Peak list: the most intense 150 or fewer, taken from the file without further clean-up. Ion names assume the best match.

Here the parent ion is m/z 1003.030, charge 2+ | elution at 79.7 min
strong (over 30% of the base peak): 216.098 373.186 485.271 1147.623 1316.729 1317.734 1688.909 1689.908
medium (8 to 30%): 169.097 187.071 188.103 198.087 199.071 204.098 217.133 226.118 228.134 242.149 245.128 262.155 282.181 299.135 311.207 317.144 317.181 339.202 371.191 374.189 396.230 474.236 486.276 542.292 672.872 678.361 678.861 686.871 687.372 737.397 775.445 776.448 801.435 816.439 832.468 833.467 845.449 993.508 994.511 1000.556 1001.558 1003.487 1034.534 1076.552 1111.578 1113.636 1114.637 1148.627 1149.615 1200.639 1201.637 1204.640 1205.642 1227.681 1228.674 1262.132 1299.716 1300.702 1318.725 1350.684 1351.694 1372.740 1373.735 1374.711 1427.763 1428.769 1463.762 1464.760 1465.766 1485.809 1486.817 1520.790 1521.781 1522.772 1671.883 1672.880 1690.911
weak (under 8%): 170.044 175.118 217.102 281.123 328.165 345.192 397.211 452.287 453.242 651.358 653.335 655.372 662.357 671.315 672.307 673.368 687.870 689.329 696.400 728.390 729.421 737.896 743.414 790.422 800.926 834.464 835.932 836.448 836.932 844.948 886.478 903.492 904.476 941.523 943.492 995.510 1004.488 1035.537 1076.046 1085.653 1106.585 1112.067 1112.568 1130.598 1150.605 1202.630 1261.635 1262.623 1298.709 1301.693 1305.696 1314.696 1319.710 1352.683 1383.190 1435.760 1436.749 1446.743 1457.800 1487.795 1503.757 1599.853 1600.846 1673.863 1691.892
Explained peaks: 187.071 = y2-NH3, 188.103 = a2, 198.087 = b2-H2O, 199.071 = b2-NH3, 204.098 = y2, 216.098 = b2, 217.102 = b2 isotope, 226.118 = internal-GPA, 282.181 = internal-PAI, 299.135 = b3-H2O, 317.144 = b3, 317.181 = y3, 339.202 = internal-QPL, 371.191 = y4-NH3, 373.186 = internal-PFQ, 374.189 = internal-PFQ isotope, 452.287 = internal-QPLL, 474.236 = internal-TPFQ, 485.271 = y5, 486.276 = y5 isotope, 542.292 = y6, 655.372 = y7, 662.357 = internal-PLLHSN, 671.315 = b6-H2O, 672.307 = b6-NH3, 689.329 = b6, 835.932 = b16-H2O^2, 836.448 = y16-NH3^2, 844.948 = b16^2, 845.449 = b16^2 isotope, 886.478 = y17-H2O^2, 993.508 = y10, 994.511 = y10 isotope, 995.510 = y10 2nd isotope, 1106.585 = y11, 1149.615 = b10, 1298.709 = y13-H2O, 1299.716 = y13-NH3, 1316.729 = y13, 1317.734 = y13 isotope, 1350.684 = b12, 1351.694 = b12 isotope, 1427.763 = y14-NH3, 1428.769 = y14-NH3 isotope, 1435.760 = a13, 1446.743 = b13-NH3, 1463.762 = b13, 1464.760 = b13 isotope, 1465.766 = b13 2nd isotope, 1503.757 = b14-NH3, 1520.790 = b14, 1521.781 = b14 isotope, 1522.772 = b14 2nd isotope, 1599.853 = b15-H2O, 1600.846 = b15-H2O isotope, 1671.883 = y16-NH3, 1672.880 = y16-NH3 isotope, 1688.909 = y16, 1689.908 = y16 isotope, 1690.911 = y16 2nd isotope
Candidate: NTTPFQPLLHSNLGPAINA (firm)
Mods: none; Theoretical neutral mass: 2004.0429 Da; Explained intensity: 51%; Cleavages seen: 11 of 18; Measured neutral mass: 2004.045 Da; Order not shown by the fragments: N1-T2, P4-Q6, P7-L8, S11-N12, P15-A16, N18-A19

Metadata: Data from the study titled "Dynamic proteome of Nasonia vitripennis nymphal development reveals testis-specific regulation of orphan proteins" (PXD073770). Sample: Nasonia vitripennis. Proteins were cut into peptides with trypsin. Instrument: Q Exactive HF.